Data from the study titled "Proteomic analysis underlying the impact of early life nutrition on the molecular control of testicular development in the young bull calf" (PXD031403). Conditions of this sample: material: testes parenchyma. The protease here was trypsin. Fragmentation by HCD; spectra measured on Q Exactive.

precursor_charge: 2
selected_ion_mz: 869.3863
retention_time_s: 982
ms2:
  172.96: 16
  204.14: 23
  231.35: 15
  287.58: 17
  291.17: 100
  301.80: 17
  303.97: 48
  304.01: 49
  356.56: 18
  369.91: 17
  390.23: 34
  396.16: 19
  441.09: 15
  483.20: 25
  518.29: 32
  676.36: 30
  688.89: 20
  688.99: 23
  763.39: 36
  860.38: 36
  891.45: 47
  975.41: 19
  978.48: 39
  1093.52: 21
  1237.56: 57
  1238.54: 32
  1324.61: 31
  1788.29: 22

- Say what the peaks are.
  {"y2": 204.14, "y3": 291.17, "y4": 390.23, "b7-H2O": 396.16, "b8-H2O": 483.20, "y6": 518.29, "y8": 676.36, "y9": 763.39, "p-H2O++": 860.38, "y11": 891.45, "y12": 978.48, "y13": 1093.52, "y15": 1237.56, "y16": 1324.61}

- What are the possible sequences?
  AGGGGGGSGSDSGASGTGAVSGK - 99%